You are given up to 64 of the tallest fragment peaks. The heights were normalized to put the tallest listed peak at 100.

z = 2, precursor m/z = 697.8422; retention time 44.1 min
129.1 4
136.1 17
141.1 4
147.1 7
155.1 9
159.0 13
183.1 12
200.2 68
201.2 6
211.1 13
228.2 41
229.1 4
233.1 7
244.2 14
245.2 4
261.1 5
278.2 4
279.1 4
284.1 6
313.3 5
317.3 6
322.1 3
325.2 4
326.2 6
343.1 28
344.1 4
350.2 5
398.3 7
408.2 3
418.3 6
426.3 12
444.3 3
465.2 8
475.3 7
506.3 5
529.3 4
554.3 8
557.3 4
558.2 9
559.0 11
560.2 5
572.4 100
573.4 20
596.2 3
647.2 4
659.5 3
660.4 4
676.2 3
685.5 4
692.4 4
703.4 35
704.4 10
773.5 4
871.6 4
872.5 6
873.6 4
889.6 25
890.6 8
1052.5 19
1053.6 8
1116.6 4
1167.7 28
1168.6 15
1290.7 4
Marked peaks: 129.1 [y1-H2O], 136.1 [imm. Y], 147.1 [y1], 159.0 [imm. W], 200.2 [a2], 211.1 [b2-NH3], 228.2 [b2], 317.3 [y3], 325.2 [b3-H2O], 326.2 [b3-NH3], 343.1 [b3], 418.3 [y4], 475.3 [y5], 506.3 [b4], 554.3 [y6-H2O], 572.4 [y6], 573.4 [y6 isotope], 685.5 [y7-H2O], 692.4 [b5], 703.4 [y7], 704.4 [y7 isotope], 871.6 [y8-H2O], 872.5 [y8-NH3], 873.6 [y8-NH3 isotope], 889.6 [y8], 890.6 [y8 isotope], 1052.5 [y9], 1053.6 [y9 isotope], 1167.7 [y10], 1168.6 [y10 isotope]
Proposed peptide: NLDYWMPGTGIK (99%)
Modifications: none | Calculated mass: 1393.6700 Da | Error: -0.1 ppm | Intensity explained: 73% | Backbone bonds with an ion: 9 of 11 | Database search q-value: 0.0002 | Source protein: Glucanase (cel9Q, Q0PRN4) | Neutral mass: 1393.670 Da | Order not shown by the fragments: N1-L2, G10-I11

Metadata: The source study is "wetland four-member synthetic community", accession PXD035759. Sample conditions: organism: Ruminiclostridium cellulolyticum + Desulfovibrio vulgaris + Methanospirillum hungatei + Methanosaeta concilii; strain: H10 + Hildenborough + JF-1 + GP6; material: cells (quad-culture cell pellet); medium: modified VM medium with 10 g/L cellulose. Cleavage enzyme: trypsin. Acquisition details: instrument LTQ Orbitrap Elite, fragmentation HCD. Fragment masses are of low resolution, good to about 0.5 m/z.